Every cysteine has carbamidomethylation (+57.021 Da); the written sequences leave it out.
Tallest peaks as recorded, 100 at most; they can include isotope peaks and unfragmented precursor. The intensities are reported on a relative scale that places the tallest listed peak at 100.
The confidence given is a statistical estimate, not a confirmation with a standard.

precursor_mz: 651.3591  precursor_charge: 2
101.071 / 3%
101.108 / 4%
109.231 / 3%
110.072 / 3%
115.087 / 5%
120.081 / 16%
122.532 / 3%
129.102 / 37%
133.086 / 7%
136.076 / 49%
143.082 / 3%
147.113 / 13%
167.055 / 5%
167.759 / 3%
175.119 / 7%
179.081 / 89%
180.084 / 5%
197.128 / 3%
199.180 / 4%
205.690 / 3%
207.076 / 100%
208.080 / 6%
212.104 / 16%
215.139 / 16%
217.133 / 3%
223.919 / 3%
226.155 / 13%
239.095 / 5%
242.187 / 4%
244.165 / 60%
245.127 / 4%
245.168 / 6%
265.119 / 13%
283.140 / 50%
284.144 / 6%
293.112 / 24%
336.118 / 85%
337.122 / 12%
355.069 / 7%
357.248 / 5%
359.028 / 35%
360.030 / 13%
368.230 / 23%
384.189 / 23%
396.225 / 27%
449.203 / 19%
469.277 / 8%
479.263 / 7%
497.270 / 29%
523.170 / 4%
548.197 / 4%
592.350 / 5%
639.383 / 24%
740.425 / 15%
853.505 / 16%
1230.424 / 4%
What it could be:
#1 (+43.01)-YEILTPNAIPK (99%)
Formula: C60H96N14O18
Neutral mass: 1300.704 Da
Residues the ladder does not order: P6-A8
Annotation:
101.108: K immonium
129.102: y1-H2O
136.076: Y immonium
147.113: y1
179.081: a1
180.084: a1 isotope
197.128: LT-H2O internal
207.076: b1
208.080: b1 isotope
212.104: PN internal
215.139: LT internal
226.155: y2-H2O
244.165: y2
245.168: y2 isotope
283.140: PNA internal
284.144: PNA internal isotope
336.118: b2
337.122: b2 isotope
357.248: y3
384.189: TPNA internal
396.225: PNAI internal
449.203: b3
639.383: y6
740.425: y7
853.505: y8

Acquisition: Organism(s): Homo sapiens. Sample conditions: material: lung tissue; clinical group: lung squamous cell carcinoma tumor; method: label-free LC-MS/MS, Q Exactive, basic reversed-phase fractionation; fraction: bRPLC fraction 08. Proteolysis was carried out with trypsin. Spectra were acquired by HCD fragmentation.